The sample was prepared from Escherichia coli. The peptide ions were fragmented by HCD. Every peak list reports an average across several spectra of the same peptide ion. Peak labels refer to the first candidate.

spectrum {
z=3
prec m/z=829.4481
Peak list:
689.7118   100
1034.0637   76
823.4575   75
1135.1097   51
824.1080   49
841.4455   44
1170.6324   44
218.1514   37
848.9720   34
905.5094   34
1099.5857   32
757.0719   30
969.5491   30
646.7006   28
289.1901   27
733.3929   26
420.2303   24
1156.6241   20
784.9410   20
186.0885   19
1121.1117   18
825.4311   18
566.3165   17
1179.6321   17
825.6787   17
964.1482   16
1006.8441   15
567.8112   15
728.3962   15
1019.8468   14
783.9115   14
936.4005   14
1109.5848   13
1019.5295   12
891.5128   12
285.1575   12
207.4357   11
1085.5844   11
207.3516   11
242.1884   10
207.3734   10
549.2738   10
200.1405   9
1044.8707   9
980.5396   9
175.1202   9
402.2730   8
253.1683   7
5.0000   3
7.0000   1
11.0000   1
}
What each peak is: y2 +AK (218.1514), y3 +A (289.1901), y4 +M (420.2303), y5 +E (549.2738), y14^2 (823.4575), b7 (841.4455), b9^2 +HR (567.8112), b12^2 +HAL (728.3962), b13^2 +L (784.9410), b14^2 +Q (848.9720), b15^2 +I (905.5094), b16^2 +Q (969.5491), b17^2 +E (1034.0637), b18^2 +M (1099.5857), b19^2 +A (1135.1097), b20^2 +A (1170.6324), y2-H2O (200.1405), b2-NH3 (253.1683)
Best match: LREELAEHRHALLQIQEMAAK
ID confidence: very strong
Calculated mass: 2485.3224 Da; Share of listed intensity explained: 50%; Backbone bonds with an ion: 11 of 20; Organism: Escherichia coli; Order not shown by the fragments: L1-E7, H8-R9, H10-L12